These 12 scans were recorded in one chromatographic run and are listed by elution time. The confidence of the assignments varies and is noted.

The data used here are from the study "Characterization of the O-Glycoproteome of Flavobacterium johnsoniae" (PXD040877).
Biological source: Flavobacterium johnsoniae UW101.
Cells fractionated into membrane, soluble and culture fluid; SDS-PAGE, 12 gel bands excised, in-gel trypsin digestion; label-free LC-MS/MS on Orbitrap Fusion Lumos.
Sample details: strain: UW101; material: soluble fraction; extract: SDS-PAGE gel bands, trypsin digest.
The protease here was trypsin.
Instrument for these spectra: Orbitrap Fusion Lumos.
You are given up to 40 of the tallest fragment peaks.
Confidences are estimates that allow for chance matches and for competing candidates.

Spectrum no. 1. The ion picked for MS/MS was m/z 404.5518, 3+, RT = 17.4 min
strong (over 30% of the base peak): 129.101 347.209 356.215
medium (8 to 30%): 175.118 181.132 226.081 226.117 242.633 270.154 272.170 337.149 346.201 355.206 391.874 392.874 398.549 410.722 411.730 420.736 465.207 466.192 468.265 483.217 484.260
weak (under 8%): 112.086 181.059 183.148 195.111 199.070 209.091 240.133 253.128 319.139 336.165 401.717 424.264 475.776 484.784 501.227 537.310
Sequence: ENKEP[Oxidation]IGRPR
Posterior probability: 60%
Other possibilities: ENKEPIGRP[Oxidation]R - 10%; other - 30%
The peaks do not settle the modification site.
Peak assignments for the first candidate: Imm-R-NH3 112.086 | y1 175.118 | b2-H2O 226.081 | y2 272.170 | y6++ 356.215 | precursor-H2O+++ 398.549 | y7-H2O++ 411.730 | y7++ 420.736 | IGRP internal 424.264 | y4-NH3 468.265 | y8-H2O++ 475.776 | b4-H2O 483.217 | y8++ 484.784 | b4 501.227 | P[Oxidation]IGRP internal 537.310

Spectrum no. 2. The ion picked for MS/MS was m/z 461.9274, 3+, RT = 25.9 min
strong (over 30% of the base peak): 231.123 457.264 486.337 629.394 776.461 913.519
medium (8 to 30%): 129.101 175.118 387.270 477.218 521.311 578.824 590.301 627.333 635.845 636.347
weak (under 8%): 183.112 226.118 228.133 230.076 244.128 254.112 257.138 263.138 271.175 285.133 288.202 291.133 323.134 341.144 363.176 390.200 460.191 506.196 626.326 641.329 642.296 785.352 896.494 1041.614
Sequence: INDKHFE[Methyl]VVIR
Posterior probability: 90%
Monoisotopic mass: 1382.7670 Da
Mass error: -4.8 ppm
Backbone bonds with an ion: 10 of 10
Source protein: DNA-directed RNA polymerase subunit beta' (rpoC, A5FIJ4)
Residues the ladder does not order: none
Peak assignments: y1 175.118 | b2 228.133 | ND internal 230.076 | DK internal 244.128 | HF-CO internal 257.138 | FE[Methyl]-CO internal 263.138 | y2-NH3 271.175 | HF internal 285.133 | y2 288.202 | FE[Methyl] internal 291.133 | y3 387.270 | FE[Methyl]V internal 390.200 | y7++ 457.264 | y4 486.337 | y8++ 521.311 | y9++ 578.824 | b5-H2O 590.301 | y10-NH3++ 627.333 | y5 629.394 | y10++ 635.845 | y10++ iso1 636.347 | y6 776.461 | y7-NH3 896.494 | y7 913.519 | y8 1041.614

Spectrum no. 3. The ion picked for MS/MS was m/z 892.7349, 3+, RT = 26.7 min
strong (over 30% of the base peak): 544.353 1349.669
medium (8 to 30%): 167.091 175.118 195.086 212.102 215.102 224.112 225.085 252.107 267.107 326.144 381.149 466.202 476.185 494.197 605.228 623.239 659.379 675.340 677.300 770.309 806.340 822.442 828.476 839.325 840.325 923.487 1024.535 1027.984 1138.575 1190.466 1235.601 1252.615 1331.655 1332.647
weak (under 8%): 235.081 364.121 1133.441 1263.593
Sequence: [Acetyl]-AENHEFSFEGHPNNTTYDQLKR
Posterior probability: 90%
Monoisotopic mass: 2675.2001 Da
Mass error: -6.4 ppm
Backbone bonds with an ion: 14 of 21
Source protein: Coproporphyrinogen-III oxidase (Fjoh_2542, A5FGU6)
Residues the ladder does not order: A1-H4, S7-E9, Q19-K21
Peak assignments: GH-CO internal 167.091 | y1 175.118 | GH internal 195.086 | PN internal 212.102 | a2 215.102 | NH-CO internal 224.112 | b2-H2O 225.085 | NH internal 252.107 | HE internal 267.107 | PNN internal 326.144 | ENH internal 381.149 | a4 466.202 | b4-H2O 476.185 | b4 494.197 | y4 544.353 | b5-H2O 605.228 | b5 623.239 | y5 659.379 | y11++ 675.340 | b6 770.309 | y6 822.442 | b7-H2O 839.325 | b7-H2O iso1 840.325 | y7 923.487 | y8 1024.535 | b9 1133.441 | y9 1138.575 | b10 1190.466 | y10-NH3 1235.601 | y10 1252.615 | y11-H2O 1331.655 | y11-NH3 1332.647 | y11 1349.669

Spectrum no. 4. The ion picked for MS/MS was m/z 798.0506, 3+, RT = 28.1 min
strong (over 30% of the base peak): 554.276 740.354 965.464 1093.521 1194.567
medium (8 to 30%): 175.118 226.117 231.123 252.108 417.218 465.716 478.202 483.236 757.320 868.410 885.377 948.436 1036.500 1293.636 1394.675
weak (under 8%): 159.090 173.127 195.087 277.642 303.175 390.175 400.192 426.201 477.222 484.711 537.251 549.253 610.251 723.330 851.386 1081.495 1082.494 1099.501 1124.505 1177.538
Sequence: N[Deamidated]DKHNFQLTVTGAPQWHNQR
Posterior probability: 55%
Other possibilities: NDKHN[Deamidated]FQLTVTGAPQWHNQR - 35%
The peaks do not settle the modification site.
Source protein: SusC-like TonB-dependent receptor (Fjoh_0736, A5FLZ8)
Peak assignments for the first candidate: Imm-W 159.090 | y1 175.118 | PQ internal 226.117 | HN internal 252.108 | y4++ 277.642 | y2 303.175 | NFQ internal 390.175 | y3-NH3 400.192 | y3 417.218 | y6-NH3++ 426.201 | b4-H2O 478.202 | y7++ 483.236 | y4-NH3 537.251 | PQWH internal 549.253 | y4 554.276 | b5 610.251 | y5-NH3 723.330 | y5 740.354 | b6 757.320 | y6-NH3 851.386 | y6 868.410 | b7 885.377 | y7-NH3 948.436 | y7 965.464 | y8 1036.500 | b9-H2O 1081.495 | y9 1093.521 | b9 1099.501 | y10-NH3 1177.538 | y10 1194.567 | y11 1293.636 | y12 1394.675

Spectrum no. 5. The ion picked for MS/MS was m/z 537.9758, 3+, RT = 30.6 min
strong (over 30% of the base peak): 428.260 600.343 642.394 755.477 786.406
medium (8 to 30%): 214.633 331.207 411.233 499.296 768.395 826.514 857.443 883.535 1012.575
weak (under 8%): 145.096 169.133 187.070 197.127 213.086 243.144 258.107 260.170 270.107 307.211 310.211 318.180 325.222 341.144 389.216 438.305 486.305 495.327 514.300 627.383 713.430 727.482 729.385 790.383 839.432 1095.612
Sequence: KPVIGFIAGETAPAGR[Dimethyl]
Posterior probability: 90%
Monoisotopic mass: 1610.9144 Da
Mass error: -5.5 ppm
Backbone bonds with an ion: 12 of 15
Source protein: Succinate--CoA ligase [ADP-forming] subunit alpha (sucD, A5FFV4)
Residues the ladder does not order: K1-V3, G15-R16
Peak assignments: PV-CO internal 169.133 | GE internal 187.070 | PV internal 197.127 | y4++ 214.633 | y2-NH3 243.144 | AGE internal 258.107 | y2 260.170 | b3-H2O 307.211 | PVI internal 310.211 | IGF internal 318.180 | b3 325.222 | y3 331.207 | GFIA internal 389.216 | y4-NH3 411.233 | y4 428.260 | b4 438.305 | b5 495.327 | y5 499.296 | PVIGF internal 514.300 | y6 600.343 | PVIGFI internal 627.383 | b6 642.394 | a7 727.482 | y7 729.385 | b7 755.477 | y8-H2O 768.395 | y8 786.406 | b8 826.514 | y9-H2O 839.432 | y9 857.443 | b9 883.535 | b10 1012.575 | b11-H2O 1095.612

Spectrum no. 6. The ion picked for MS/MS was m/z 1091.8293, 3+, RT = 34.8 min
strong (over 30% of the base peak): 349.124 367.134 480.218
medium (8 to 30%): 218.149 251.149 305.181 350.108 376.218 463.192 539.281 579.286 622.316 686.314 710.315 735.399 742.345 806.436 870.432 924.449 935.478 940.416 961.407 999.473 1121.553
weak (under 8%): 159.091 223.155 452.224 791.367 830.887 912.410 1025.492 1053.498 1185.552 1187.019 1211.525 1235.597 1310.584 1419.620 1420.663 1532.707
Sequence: DNHIVYSLHGD[Dehydrated]GELQEGQNWEAIM[Oxidation]YASAK
Posterior probability: 40%
Other possibilities: DNHIVYS[Dehydrated]LHGDGELQEGQNWEAIM[Oxidation]YASAK - 25%; DNHIVYSLHGDGE[Dehydrated]LQEGQNWEAIM[Oxidation]YASAK - 20%
The peaks do not settle the modification site.
Source protein: Transketolase domain protein (Fjoh_0048, A5FNX7)
Peak assignments for the first candidate: Imm-W 159.091 | y2 218.149 | HI-CO internal 223.155 | HI internal 251.149 | y3 305.181 | b3-H2O 349.124 | b3-NH3 350.108 | b3 367.134 | y4 376.218 | a4 452.224 | b4-NH3 463.192 | b4 480.218 | y5 539.281 | b5 579.286 | y6-CH4SO 622.316 | y6 686.314 | b13++ 710.315 | y7-CH4SO 735.399 | b6 742.345 | y8-CH4SO 806.436 | b15++ 830.887 | y8 870.432 | b8-H2O 924.449 | y9-CH4SO 935.478 | y9 999.473 | y10-CH4SO 1121.553 | y10 1185.552 | y11-CH4SO 1235.597 | b13 1419.620 | b14 1532.707

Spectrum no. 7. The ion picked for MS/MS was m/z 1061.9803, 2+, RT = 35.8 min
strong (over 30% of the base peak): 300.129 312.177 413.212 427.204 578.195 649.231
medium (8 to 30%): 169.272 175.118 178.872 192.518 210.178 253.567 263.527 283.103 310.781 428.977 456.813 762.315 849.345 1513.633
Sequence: NGQIVVGNTM[Oxidation]MLSLAC[Trioxidation]DHR
Posterior probability: 45%
Other possibilities: NGQIVVGNTMM[Oxidation]LSLAC[Trioxidation]DHR - 40%
The peaks do not settle the modification site.
Source protein: Dihydrolipoamide acetyltransferase component of pyruvate dehydrogenase complex (Fjoh_1552, A5FJN7)
Peak assignments for the first candidate: y1 175.118 | b3-NH3 283.103 | b3 300.129 | y2 312.177 | b4 413.212 | y3 427.204 | y4 578.195 | y5 649.231 | y6 762.315 | y7 849.345

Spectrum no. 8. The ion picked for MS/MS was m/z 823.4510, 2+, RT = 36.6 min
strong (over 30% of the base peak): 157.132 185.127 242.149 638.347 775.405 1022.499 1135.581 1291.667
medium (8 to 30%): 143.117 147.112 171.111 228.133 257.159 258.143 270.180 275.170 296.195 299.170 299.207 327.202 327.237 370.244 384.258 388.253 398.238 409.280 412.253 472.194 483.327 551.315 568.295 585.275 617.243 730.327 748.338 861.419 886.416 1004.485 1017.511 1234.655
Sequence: ALGLGVLGW[Trp->Kynurenin]HSYLQK
Posterior probability: 90%
Monoisotopic mass: 1644.8988 Da
Mass error: -6.9 ppm
Backbone bonds with an ion: 12 of 14
Source protein: Ribonucleoside-diphosphate reductase, alpha chain (Fjoh_4065, A5FCJ4)
Residues the ladder does not order: A1-L2, G8-W9
Peak assignments: LG-CO internal 143.117 | y1 147.112 | a2 157.132 | LG internal 171.111 | b2 185.127 | GLG internal 228.133 | b3 242.149 | y2-H2O 257.159 | y2-NH3 258.143 | LGV internal 270.180 | y2 275.170 | GLGV internal 327.202 | y3-H2O 370.244 | a5 384.258 | y3 388.253 | b5 412.253 | GW[Trp->Kynurenin]HS internal 472.194 | y4 551.315 | y9++ 568.295 | y5 638.347 | y6 775.405 | y8-H2O 1004.485 | y8 1022.499 | y9 1135.581 | y10 1234.655 | y11 1291.667

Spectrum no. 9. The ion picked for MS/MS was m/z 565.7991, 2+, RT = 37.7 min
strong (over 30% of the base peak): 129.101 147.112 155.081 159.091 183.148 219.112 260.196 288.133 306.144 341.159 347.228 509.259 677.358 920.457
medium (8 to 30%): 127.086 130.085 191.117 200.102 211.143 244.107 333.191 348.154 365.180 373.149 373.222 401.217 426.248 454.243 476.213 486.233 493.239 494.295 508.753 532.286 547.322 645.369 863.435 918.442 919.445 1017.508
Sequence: LPGWIAQW[Dioxidation]K
Posterior probability: 90%
Monoisotopic mass: 1129.5920 Da
Mass error: -7.4 ppm
Backbone bonds with an ion: 7 of 8
Source protein: Citrate synthase (Fjoh_0367, A5FN11)
Residues the ladder does not order: I5-A6
Peak assignments: PG-CO internal 127.086 | y1-H2O 129.101 | y1-NH3 130.085 | y1 147.112 | PG internal 155.081 | Imm-W 159.091 | a2 183.148 | AQ internal 200.102 | b2 211.143 | GW internal 244.107 | PGW internal 341.159 | y2-NH3 348.154 | y2 365.180 | a4 426.248 | b4 454.243 | y3-NH3 476.213 | y3 493.239 | y8++ 509.259 | y5 677.358 | y6 863.435 | y7 920.457 | y8 1017.508

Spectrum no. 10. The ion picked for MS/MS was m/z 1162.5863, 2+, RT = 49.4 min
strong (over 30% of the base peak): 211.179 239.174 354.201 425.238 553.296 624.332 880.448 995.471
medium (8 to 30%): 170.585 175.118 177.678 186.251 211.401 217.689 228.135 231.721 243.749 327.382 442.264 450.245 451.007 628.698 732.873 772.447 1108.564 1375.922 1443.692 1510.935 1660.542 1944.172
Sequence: [Delta:H(2)C(2)]-VLDAQAVGTSTFLDTTVEFQR
Posterior probability: 90%
Monoisotopic mass: 2323.1696 Da
Mass error: -5.0 ppm
Backbone bonds with an ion: 11 of 20
Source protein: Uncharacterized protein (Fjoh_0984, A5FL98)
Residues the ladder does not order: V1-L2, V7-T9, S10-F12, T15-E18, F19-Q20
Peak assignments: y1 175.118 | a2 211.179 | AVG internal 228.135 | b2 239.174 | b3 354.201 | b4 425.238 | y3 450.245 | b5 553.296 | b6 624.332 | y7 880.448 | y8 995.471 | y9 1108.564 | y12 1443.692

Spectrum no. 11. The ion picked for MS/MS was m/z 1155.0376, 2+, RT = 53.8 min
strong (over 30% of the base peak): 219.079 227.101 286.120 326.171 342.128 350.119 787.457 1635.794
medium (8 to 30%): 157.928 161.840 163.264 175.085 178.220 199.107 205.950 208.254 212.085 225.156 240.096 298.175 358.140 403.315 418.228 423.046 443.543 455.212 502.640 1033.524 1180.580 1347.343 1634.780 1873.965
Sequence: M[Oxidation]AMPEVPEDIFMDGLN[Deamidated]ELLK
Posterior probability: 70%
Other possibilities: other - 30%
Peak assignments: b2 219.079 | b3-CH4SO 286.120 | PEV internal 326.171 | PED internal 342.128 | b3 350.119 | MPE internal 358.140 | EVPE internal 455.212 | y7 787.457 | y9 1033.524 | y10 1180.580 | y14 1634.780 | y14 iso1 1635.794

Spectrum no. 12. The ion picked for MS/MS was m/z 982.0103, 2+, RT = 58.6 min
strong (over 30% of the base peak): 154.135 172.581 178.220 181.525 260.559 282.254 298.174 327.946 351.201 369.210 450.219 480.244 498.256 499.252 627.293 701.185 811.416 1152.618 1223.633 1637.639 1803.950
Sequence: [Delta:H(2)C(2)]-LGTAEEIAELVTFLSSEK
Posterior probability: 40%
Other possibilities: other - 60%
Peak assignments: b3 298.174 | b4-H2O 351.201 | b4 369.210 | y4 450.219 | b5-H2O 480.244 | b5 498.256 | b6 627.293 | b8 811.416 | b11 1152.618 | y11 1223.633